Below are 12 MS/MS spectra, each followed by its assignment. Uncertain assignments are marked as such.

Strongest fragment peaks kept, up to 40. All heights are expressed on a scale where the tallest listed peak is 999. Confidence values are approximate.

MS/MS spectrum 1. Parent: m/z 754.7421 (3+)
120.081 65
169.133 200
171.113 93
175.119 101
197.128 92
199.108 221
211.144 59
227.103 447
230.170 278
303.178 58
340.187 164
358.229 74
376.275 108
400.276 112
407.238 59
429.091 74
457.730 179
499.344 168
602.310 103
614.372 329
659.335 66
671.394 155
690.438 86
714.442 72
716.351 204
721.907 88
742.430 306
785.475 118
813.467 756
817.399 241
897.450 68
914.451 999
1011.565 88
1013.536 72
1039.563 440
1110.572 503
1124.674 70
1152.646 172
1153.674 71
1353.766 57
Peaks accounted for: no ion series assigned
Possible identities: no reliable match

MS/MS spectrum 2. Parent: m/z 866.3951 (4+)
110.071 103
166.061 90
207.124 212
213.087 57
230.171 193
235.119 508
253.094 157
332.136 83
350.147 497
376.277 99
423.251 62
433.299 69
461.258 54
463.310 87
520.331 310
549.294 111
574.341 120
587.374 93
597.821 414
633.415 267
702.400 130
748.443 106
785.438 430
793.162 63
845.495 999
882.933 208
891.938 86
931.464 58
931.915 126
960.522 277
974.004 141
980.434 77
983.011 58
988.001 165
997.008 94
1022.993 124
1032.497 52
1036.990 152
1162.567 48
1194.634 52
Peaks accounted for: no ion series assigned
Possible identities: no confident match

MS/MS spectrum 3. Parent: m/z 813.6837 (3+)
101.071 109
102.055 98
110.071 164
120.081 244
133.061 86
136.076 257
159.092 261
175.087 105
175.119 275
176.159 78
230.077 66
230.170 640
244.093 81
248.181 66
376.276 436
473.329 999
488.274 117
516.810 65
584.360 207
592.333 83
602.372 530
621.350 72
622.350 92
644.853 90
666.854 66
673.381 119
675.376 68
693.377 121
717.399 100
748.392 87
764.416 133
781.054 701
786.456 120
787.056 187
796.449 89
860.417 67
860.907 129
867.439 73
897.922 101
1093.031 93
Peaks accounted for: no ion series assigned
Possible identities: none found

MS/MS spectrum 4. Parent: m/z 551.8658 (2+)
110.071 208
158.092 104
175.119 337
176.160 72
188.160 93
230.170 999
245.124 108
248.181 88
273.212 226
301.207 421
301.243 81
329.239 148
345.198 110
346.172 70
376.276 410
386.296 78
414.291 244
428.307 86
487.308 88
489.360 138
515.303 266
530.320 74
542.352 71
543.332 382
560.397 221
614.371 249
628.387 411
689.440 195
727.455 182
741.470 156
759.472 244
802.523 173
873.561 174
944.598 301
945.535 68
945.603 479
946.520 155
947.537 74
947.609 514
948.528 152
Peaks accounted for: no ion series assigned
Possible identities: unidentified

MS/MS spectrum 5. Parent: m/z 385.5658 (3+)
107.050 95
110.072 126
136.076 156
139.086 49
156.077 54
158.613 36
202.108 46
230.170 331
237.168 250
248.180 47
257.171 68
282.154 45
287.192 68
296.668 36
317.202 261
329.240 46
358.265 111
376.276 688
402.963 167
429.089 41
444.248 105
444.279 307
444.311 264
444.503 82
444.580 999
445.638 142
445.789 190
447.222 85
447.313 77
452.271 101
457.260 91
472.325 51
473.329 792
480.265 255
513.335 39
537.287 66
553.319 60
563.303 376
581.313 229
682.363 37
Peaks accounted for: no ion series assigned
Possible identities: no confident match

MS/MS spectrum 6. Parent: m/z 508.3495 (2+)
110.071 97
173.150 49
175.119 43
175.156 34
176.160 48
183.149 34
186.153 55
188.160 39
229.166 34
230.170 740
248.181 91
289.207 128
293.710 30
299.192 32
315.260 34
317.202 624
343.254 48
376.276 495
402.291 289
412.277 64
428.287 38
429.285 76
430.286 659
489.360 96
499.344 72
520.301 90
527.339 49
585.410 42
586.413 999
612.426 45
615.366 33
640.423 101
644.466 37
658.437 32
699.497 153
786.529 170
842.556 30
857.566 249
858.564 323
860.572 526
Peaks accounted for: no ion series assigned
Possible identities: unidentified

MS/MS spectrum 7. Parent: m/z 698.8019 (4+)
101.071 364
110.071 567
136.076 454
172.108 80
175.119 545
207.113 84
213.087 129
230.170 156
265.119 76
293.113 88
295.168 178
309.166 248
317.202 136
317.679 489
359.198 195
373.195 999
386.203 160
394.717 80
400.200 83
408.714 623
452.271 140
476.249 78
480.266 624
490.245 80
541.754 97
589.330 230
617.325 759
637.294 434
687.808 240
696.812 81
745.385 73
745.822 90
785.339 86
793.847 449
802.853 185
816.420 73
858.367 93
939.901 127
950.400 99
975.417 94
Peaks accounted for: 175.119: y1 | 637.294: y5 | 317.202: b1 | 480.266: b2 | 617.325: b3 | 309.166: b3++ | 745.385: b4 | 373.195: b4++ | 816.420: b5 | 408.714: b5++ | 490.245: b6++ | 541.754: y9-H3PO4++ | 687.808: y11-H3PO4++ | 793.847: y13-H3PO4++ | 858.367: y14-H3PO4++ | 939.901: y15-H3PO4++ | 975.417: y16-H3PO4++ | 400.200: b5-NH3++ | 452.271: a2 | 589.330: a3 | 213.087: internal-PD | 265.119: internal-YE-CO | 293.113: internal-YE | 101.071: Q immonium | 110.071: H immonium | 136.076: Y immonium | 230.170: tag ion
Possible identities:
#1 [TMT6plex]-SYHQAYEPDYEGRYS[Phospho]PSYDR | 99%
Precursor mass error: +1.1 ppm

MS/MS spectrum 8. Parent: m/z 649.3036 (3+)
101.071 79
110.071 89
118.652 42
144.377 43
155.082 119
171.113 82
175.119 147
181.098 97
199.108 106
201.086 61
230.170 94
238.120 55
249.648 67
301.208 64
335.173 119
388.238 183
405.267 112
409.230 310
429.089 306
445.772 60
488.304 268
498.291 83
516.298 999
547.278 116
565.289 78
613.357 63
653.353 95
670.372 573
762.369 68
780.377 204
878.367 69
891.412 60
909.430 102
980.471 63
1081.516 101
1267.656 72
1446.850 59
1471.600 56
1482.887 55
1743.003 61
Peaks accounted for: 175.119: y1 | 409.230: y3 | 301.208: b1 | 388.238: b2 | 516.298: b3 | 613.357: b4 | 670.372: b5 | 565.289: y5-H3PO4 | 780.377: y7-H3PO4 | 909.430: y8-H3PO4 | 1081.516: y10-H3PO4 | 498.291: b3-H2O | 653.353: b5-NH3 | 488.304: a3 | 155.082: internal-PG | 171.113: internal-PT-CO | 181.098: internal-PT-H2O | 199.108: internal-PT | 201.086: internal-AE | 101.071: Q immonium | 110.071: H immonium | 230.170: tag ion
Possible identities:
#1 [TMT6plex]-ASQPGPTAESQSS[Phospho]PHR | 85%
#2 [TMT6plex]-ASQPGPTAESQS[Phospho]SPHR | 10%
The doubt is over which residue is modified.
Precursor mass error: -0.2 ppm
Protein's organism: Rattus norvegicus

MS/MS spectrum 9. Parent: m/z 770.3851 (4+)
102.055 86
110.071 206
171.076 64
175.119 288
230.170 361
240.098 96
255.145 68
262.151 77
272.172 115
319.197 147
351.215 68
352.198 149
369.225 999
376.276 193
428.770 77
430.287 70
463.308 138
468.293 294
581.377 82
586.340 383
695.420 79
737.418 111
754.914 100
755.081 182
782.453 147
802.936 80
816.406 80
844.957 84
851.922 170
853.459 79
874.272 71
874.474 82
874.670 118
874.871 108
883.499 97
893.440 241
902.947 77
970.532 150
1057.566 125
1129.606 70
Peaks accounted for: 175.119: y1 | 272.172: y2 | 369.225: y3 | 468.293: y4 | 581.377: y5 | 695.420: y6 | 782.453: y7 | 883.499: y8 | 970.532: y9 | 1057.566: y10 | 430.287: b2 | 816.406: b14++ | 851.922: b15++ | 255.145: y2-NH3 | 351.215: y3-H2O | 352.198: y3-NH3 | 586.340: b4-H3PO4 | 802.936: b15-H3PO4++ | 853.459: b16-H3PO4++ | 893.440: b16-H2O++ | 230.170: tag ion
Possible identities:
#1 [TMT6plex]-TVSS[Phospho]PPTSPRPGSAATM[Oxidation]ASSTSNIVPPR | 70%
#2 [TMT6plex]-TVS[Phospho]SPPTSPRPGSAATM[Oxidation]ASSTSNIVPPR | 20%
#3 [TMT6plex]-TVSSPPTS[Phospho]PRPGSAATM[Oxidation]ASSTSNIVPPR | 5%
The doubt is over which residue is modified.

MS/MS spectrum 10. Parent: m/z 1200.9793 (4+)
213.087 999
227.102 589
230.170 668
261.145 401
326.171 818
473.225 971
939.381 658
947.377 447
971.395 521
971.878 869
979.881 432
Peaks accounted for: 261.145: y2 | 473.225: y4 | 230.170: tag ion
Possible identities:
#1 [TMT6plex]-FSEM[Oxidation]M[Oxidation]DHMGGDEDVDLPEVDGADDDS[Phospho]QDSDDEK[TMT6plex]MPDLE | 25%
#2 [TMT6plex]-FSEM[Oxidation]MDHMGGDEDVDLPEVDGADDDSQDS[Phospho]DDEK[TMT6plex]M[Oxidation]PDLE | 5%
#3 [TMT6plex]-FSEM[Oxidation]MDHMGGDEDVDLPEVDGADDDS[Phospho]QDSDDEK[TMT6plex]M[Oxidation]PDLE | 5%
#4 [TMT6plex]-FSEM[Oxidation]MDHM[Oxidation]GGDEDVDLPEVDGADDDS[Phospho]QDSDDEK[TMT6plex]MPDLE | 5%
The doubt is over which residue is modified.

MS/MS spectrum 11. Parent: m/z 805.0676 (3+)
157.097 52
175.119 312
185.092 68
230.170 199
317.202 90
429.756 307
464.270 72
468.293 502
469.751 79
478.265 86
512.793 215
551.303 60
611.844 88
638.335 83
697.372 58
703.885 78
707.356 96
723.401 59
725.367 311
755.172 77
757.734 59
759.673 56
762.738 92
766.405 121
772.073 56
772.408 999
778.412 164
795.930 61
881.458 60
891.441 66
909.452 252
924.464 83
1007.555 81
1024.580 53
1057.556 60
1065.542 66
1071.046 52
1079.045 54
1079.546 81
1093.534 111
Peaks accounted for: 175.119: y1 | 468.293: y4 | 429.756: y7++ | 317.202: b1 | 464.270: b2 | 551.303: b3 | 638.335: b4 | 725.367: b5 | 909.452: b7 | 1093.534: b9 | 1024.580: y9-H3PO4 | 512.793: y9-H3PO4++ | 611.844: y11-H3PO4++ | 703.885: y13-H3PO4++ | 795.930: y15-H3PO4++ | 707.356: b5-H2O | 891.441: b7-H2O | 924.464: b16-H3PO4++ | 1071.046: b19-H3PO4++ | 697.372: a5 | 881.458: a7 | 1065.542: a9 | 772.408: precursor-H3PO4+++ | 157.097: internal-SP-CO | 185.092: internal-SP | 230.170: tag ion
Possible identities:
#1 [TMT6plex]-SFSSSPSPSPTPS[Phospho]PHRPPVR | 98%
Precursor mass error: +0.8 ppm

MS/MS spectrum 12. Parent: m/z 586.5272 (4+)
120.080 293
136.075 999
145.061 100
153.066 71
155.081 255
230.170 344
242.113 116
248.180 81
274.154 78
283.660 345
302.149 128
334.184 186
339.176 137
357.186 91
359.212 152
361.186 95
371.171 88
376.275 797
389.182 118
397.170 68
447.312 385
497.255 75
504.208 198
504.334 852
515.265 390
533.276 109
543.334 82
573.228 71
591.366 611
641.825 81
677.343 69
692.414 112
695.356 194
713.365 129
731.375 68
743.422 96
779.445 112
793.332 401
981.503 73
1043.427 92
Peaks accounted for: 376.275: y1 | 447.312: y2 | 504.334: y3 | 591.366: y4 | 692.414: y5 | 779.445: y6 | 981.503: y8 | 641.825: y11++ | 359.212: b1 | 515.265: b3-H3PO4 | 713.365: b5-H3PO4 | 793.332: b5-H2O | 1043.427: b7-H2O | 145.061: internal-SG | 155.081: internal-PG | 242.113: internal-SPG | 302.149: internal-PGF | 389.182: internal-SPGF | 504.208: internal-PGFSD | 120.080: F immonium | 136.075: Y immonium | 230.170: tag ion
Possible identities:
#1 [TMT6plex]-ESS[Phospho]PTYSPGFSDSTSGAK[TMT6plex] | 45%
#2 [TMT6plex]-ESSPTYS[Phospho]PGFSDSTSGAK[TMT6plex] | 30%
#3 [TMT6plex]-ES[Phospho]SPTYSPGFSDSTSGAK[TMT6plex] | 15%
#4 [TMT6plex]-ESSPTY[Phospho]SPGFSDSTSGAK[TMT6plex] | 5%
The doubt is over which residue is modified.
Protein's organism: Rattus norvegicus

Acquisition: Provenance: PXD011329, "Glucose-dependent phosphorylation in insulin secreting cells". The biological material was derived from Rattus norvegicus. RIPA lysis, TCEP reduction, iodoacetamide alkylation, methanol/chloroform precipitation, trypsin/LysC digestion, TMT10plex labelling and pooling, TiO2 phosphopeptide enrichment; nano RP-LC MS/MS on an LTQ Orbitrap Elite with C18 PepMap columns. Proteins were digested with trypsin. Instrument of acquisition: LTQ Orbitrap Elite.